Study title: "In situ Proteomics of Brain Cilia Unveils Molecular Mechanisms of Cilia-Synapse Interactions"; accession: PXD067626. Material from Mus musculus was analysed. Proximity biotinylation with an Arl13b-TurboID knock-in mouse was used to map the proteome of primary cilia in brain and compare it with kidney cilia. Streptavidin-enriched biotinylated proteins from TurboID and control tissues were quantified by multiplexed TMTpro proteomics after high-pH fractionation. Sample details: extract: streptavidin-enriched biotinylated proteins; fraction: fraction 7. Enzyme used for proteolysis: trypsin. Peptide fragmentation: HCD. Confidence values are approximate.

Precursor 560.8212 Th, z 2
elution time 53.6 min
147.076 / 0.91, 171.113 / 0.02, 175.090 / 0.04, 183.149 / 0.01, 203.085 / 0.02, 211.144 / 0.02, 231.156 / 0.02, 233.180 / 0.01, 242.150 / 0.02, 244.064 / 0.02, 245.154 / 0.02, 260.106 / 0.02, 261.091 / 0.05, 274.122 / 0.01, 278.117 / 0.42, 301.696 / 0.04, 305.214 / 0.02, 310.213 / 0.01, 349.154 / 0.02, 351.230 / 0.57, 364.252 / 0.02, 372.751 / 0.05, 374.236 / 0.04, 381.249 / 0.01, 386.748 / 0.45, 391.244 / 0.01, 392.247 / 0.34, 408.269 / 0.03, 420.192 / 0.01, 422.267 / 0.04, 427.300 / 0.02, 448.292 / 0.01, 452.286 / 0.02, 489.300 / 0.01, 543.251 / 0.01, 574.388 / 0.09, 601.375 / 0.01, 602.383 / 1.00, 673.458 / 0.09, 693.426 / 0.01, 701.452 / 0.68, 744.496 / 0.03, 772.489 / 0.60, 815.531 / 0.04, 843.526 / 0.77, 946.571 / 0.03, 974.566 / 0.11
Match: (tmtpro)-SPLVAAMQ
Estimated probability: 0.99
PTMs: a TMTpro tag on the N-terminus; Chemical formula: C43[13C]7H86N10[15N]2O14S; Calculated monoisotopic mass: 1119.6283 Da; Error: -0.4 ppm; Explained intensity: 80%; Bond coverage: 7 of 7; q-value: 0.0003; From protein: Importin-7 (Ipo7, Q9EPL8); Termini: one end was not made by the enzyme
Fragment assignments: y1+ 147.076, internal-VA 171.113, internal-AM-CO 175.090, internal-PL-CO 183.149, internal-AM 203.085, internal-PL 211.144, internal-VAA 242.150, y2-H2O+ 260.106, y2-NH3+ 261.091, internal-AAM 274.122, y2+ 278.117, cleaved tag 305.214, internal-PLV 310.213, y3+ 349.154, a1+ 364.252, internal-PLVA 381.249, b1+ 392.247, y4+ 420.192, internal-PLVAA 452.286, b2+ 489.300, a3+ 574.388, b3+ 602.383, a4+ 673.458, b4+ 701.452, a5+ 744.496, b5+ 772.489, a6+ 815.531, b6+ 843.526, a7+ 946.571, b7+ 974.566